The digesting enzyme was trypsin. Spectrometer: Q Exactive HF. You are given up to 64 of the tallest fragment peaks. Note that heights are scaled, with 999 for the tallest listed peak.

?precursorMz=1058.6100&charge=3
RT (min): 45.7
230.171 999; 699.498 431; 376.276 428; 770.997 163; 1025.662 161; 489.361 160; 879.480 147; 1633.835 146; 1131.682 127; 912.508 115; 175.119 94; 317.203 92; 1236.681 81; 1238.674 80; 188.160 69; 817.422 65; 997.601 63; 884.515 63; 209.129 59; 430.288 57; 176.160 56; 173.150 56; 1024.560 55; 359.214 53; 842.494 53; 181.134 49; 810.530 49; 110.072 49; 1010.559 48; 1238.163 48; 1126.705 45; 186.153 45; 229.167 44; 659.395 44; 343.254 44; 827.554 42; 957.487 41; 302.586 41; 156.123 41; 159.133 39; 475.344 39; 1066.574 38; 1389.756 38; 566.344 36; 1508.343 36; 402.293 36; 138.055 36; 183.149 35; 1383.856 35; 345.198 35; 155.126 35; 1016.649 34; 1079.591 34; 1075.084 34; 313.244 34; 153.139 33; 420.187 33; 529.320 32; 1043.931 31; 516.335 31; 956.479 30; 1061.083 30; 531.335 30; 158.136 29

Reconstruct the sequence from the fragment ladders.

Precursor: m/z 1058.6100; charge: 3+; neutral mass: 3172.808 Da.

Stepping through the y ions from the C-terminus, beginning from water plus a proton (19.018):
y1 376.276: +357.258 = K(+229.16)
y2 489.361: +113.085 = L/I
y4 699.498: +210.137 = possibly L/I + P (order not shown)
y5 827.554: +128.056 = Q
y7 1025.662: +198.108 = possibly P + T (order not shown)
y8 1126.705: +101.043 = T
Last y ion to MH+: 2047.11 = a gap that this step does not resolve

Here is the b series, read from the N-terminus and starting from a proton (1.007):
b1 317.203: +316.196 = S with the terminal +229.16
b2 430.288: +113.085 = L/I
b3 531.335: +101.047 = T
b4 659.395: +128.060 = Q
b5 1016.649: +357.254 = K(+229.16)
b6 1131.682: +115.033 = D
b8 1389.756: +258.074 = a mass that would fit E + E
b10 1633.835: +244.079 = possibly D + E, or M(+15.99) + P (order not shown)

From b 1633.835, y 1126.705 and the neutral mass: 414.28 = possibly G + K(+229.16) (order not shown)

From these steps alone: [+229.1629]-SLTQK[+229.1629]D[gap 258.074][gap 244.079][gap 414.28]T[gap 198.108]Q[gap 210.137]LK[+229.1629]. L = Leu or Ile.

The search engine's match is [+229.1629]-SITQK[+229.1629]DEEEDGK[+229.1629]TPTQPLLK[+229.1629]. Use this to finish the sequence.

- EE: calculated 258.085, observed 258.074
- ED: calculated 244.070, observed 244.079
- GK[+229.1629]: calculated 414.279, observed 414.28
- PT: calculated 198.100, observed 198.108
- PL: calculated 210.137, observed 210.137
The peptide's calculated mass is 3172.800 Da.

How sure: very high
Matched peaks: 376.276: y1; 489.361: y2; 699.498: y4; 827.554: y5; 1025.662: y7; 1126.705: y8; 770.997: y10++; 1079.591: y15++; 317.203: b1; 430.288: b2; 531.335: b3; 659.395: b4; 1016.649: b5; 1131.682: b6; 566.344: b6++; 1389.756: b8; 1633.835: b10; 817.422: b10++; 1024.560: b12++; 1075.084: b13++; 1238.163: b16++; 810.530: y5-NH3; 884.515: y12-NH3++; 1066.574: b13-NH3++; 402.293: a2; 516.335: int(GK[+229.1629]T); 230.171: cleaved tag; 1238.674: b16++ iso1